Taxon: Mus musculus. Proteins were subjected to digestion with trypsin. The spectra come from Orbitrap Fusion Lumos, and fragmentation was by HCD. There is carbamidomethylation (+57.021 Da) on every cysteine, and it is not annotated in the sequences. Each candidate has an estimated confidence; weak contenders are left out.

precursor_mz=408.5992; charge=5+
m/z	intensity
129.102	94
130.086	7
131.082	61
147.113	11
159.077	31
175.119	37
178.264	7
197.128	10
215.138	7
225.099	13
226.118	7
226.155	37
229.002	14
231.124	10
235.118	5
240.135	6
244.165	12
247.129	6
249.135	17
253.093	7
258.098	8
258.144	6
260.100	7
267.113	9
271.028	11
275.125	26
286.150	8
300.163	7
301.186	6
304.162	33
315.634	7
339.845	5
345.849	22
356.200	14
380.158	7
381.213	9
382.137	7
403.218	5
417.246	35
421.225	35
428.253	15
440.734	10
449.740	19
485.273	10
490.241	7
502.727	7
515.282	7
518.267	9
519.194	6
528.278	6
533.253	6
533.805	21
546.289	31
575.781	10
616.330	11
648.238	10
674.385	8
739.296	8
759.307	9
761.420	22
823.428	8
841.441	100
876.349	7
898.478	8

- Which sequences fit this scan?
  #1 KHHEDEIDHHSKEIER, 0.99

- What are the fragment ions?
  175.119 y1
249.135 b2-NH3
286.150 y2-H2O
300.163 y7 3+
304.162 y2
315.634 b5-NH3 2+
345.849 y8 3+
380.158 b6-NH3 2+
381.213 y6 2+
382.137 int HED
403.218 b3
417.246 y3
440.734 y7-H2O 2+
449.740 y7 2+
502.727 b8 2+
518.267 y8 2+
519.194 int HHED
528.278 y4-H2O
546.289 y4
575.781 y9 2+
674.385 y5
759.307 b6-NH3
761.420 y6
898.478 y7

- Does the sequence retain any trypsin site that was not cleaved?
  2, on the C-terminal side of K1 and K12.

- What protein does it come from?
  ATPase inhibitor, mitochondrial (Atp5if1, O35143), residues 72 to 87.

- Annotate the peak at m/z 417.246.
  The peak at m/z 417.246 is the ion y3, which here means the last 3 residues (IER), charge 1+.

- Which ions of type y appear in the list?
  y1, y2, y3, y4, y5, y6, y7, y8 and y9.